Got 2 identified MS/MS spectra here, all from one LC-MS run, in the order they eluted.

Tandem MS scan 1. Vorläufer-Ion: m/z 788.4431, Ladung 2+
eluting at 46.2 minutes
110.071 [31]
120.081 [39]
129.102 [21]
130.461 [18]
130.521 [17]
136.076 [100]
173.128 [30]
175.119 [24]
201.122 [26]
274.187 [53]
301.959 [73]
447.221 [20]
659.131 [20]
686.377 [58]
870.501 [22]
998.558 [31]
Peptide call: SLYTIQALPLSDVR
Estimated confidence: 0.90
Modified residues: none
Theoretical neutral mass: 1574.8668 Da
Precursor mass error: +3.1 ppm
Precursor neutral mass: 1574.872 Da
Peak assignments:
136.076,Imm-Y
686.377,y6
274.187,y2
998.558,y9
173.128,a2
201.122,b2
175.119,y1
870.501,y8
447.221,b4-H2O

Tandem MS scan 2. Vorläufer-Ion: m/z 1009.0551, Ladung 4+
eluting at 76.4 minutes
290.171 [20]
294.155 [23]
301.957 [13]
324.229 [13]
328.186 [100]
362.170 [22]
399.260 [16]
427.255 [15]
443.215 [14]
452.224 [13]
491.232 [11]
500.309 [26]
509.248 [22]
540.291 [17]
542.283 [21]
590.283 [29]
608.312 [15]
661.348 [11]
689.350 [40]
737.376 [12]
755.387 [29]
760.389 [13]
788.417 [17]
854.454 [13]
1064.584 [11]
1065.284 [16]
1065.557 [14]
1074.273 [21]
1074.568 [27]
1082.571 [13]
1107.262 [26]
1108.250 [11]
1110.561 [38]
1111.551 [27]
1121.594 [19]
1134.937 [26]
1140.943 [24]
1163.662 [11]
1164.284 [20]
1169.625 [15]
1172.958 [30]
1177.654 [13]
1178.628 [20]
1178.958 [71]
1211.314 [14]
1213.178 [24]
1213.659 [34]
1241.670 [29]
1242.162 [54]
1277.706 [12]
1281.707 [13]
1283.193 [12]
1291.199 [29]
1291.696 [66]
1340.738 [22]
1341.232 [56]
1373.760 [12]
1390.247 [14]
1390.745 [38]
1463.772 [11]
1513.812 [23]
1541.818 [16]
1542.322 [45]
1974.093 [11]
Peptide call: VDLVDFVANHPFLFLIREDIAGVVVFVGHVTNPLISA
Estimated confidence: 0.90
Modified residues: none
Theoretical neutral mass: 4032.1877 Da
Precursor mass error: +0.9 ppm
Taxon: Hordeum vulgare
Precursor neutral mass: 4032.191 Da
Peak assignments:
328.186,b3
1178.958,b32+++ M+1
1291.696,b23++ M+1
1341.232,b24++ M+1
1242.162,b22++ M+1
1542.322,b28++ M+1
689.350,b6
1390.745,b25++ M+1
1110.561,b10
1291.199,b23++
1241.670,b22++
500.309,y5
294.155,int(VGH)
1340.738,b24++
362.170,int(VDF)
542.283,b5
290.171,y3
1178.628,b32+++
788.417,b7
1541.818,b28++
399.260,a4
427.255,b4
1390.247,b25++
443.215,int(DLVD)
324.229,int(PLI)
452.224,int(HVTN)
1177.654,b20++
1463.772,b26++

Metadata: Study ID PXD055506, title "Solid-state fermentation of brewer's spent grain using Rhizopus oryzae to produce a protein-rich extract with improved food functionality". The study covers Hordeum vulgare and Rhizopus arrhizus. Brewer's spent grain, a brewing side stream, was fermented in solid state with the edible fungus Rhizopus oryzae to make a protein-rich extract for food use. Proteomics characterised the protein composition of raw and fermented spent grain and of protein extracts made from fermented and non-fermented grain, including different fermentation times. Experimental condition: treatment: solid-state fermentation with Rhizopus oryzae. The proteins were cleaved with trypsin. Mass spectrometer: Q Exactive HF. Fragmentation method: HCD.